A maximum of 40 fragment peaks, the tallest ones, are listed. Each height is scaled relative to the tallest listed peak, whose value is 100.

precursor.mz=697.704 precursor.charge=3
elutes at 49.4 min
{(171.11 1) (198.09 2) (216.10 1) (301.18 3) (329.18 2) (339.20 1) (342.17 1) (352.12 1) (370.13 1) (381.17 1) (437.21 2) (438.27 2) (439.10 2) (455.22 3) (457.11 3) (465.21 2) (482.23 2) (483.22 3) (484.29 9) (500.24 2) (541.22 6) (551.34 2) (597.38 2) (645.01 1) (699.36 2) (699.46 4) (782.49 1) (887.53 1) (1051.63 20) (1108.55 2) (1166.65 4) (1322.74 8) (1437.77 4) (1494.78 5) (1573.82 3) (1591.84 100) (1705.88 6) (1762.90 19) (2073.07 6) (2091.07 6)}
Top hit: GTGLGNPGDGVDPATGKLPGGRV-[-0.9840] [very strong]
Mods: amidation on the C-terminus
Chemical formula: C88H147N29O30
Calculated mass: 2090.0869 Da
Share of listed intensity explained: 86%
Cleavages seen: 13 of 22
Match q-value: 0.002
Protein's organism: Caenorhabditis elegans
Precursor neutral mass: 2090.090 Da
Assignments:
484.29,y(5)
597.38,y(6)
782.49,y(8)
1051.63,y(11)
1166.65,y(12)
1322.74,y(14)
1437.77,y(15)
1494.78,y(16)
1591.84,y(17)
1705.88,y(18)
1762.90,y(19)
645.01,y(21)+++
216.10,b(3)
329.18,b(4)
500.24,b(6)
1573.82,y(17)-H2O
198.09,b(3)-H2O
482.23,b(6)-H2O
483.22,b(6)-NH3
301.18,a(4)
2091.07,parent
171.11,int. GL
342.17,int. GLGN
541.22,int. PGDGVD

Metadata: The biological material was derived from Caenorhabditis elegans. Sample conditions: material: whole worms (adult hermaphrodites); time: day 2 of adulthood; medium: liquid culture with E. coli OP50; extract: methanol/water/acetic acid peptide extract, delipidated, size-excluded, C18 desalted. The peptides were measured without protease digestion. The experiment used Q Exactive as its mass spectrometer.